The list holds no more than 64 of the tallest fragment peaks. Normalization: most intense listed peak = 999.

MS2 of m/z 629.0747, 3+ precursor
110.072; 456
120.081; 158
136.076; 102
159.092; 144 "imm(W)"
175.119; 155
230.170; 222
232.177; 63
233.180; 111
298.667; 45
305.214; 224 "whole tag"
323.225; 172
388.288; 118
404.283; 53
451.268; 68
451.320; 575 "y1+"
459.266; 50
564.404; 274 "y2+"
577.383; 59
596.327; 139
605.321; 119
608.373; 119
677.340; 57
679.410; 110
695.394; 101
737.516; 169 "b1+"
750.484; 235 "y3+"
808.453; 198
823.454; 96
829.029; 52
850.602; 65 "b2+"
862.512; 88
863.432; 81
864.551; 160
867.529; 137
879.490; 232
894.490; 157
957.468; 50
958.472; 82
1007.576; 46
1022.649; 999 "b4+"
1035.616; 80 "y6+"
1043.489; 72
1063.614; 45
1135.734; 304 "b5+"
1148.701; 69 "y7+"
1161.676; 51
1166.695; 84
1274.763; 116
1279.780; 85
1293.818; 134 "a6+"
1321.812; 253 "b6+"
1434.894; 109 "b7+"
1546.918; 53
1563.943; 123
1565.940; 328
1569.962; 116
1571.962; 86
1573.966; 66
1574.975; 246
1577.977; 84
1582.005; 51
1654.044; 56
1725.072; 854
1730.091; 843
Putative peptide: [TMTpro]-K[TMTpro]LGDIWIK[TMTpro]
Assignment confidence: 99%
Modifications: a TMTpro tag on the N-terminus, a TMTpro tag on K1 and a TMTpro tag on K8; Elemental formula: C71[13C]21H152N14[15N]6O20; Theoretical neutral mass: 1884.2018 Da; Intensity explained: 34%; Bond coverage: 6 of 7; Protein's organism: Python bivittatus; Measured neutral mass: 1884.202 Da

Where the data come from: The sample originates from Python bivittatus. Recorded for this sample: material: heart ventricle tissue; mixed: pooled feeding timepoints (TMT multiplex). The digesting enzyme was trypsin. Measured on Q Exactive HF-X. Where isotope peaks gave a fragment's charge, it was converted to its singly charged m/z.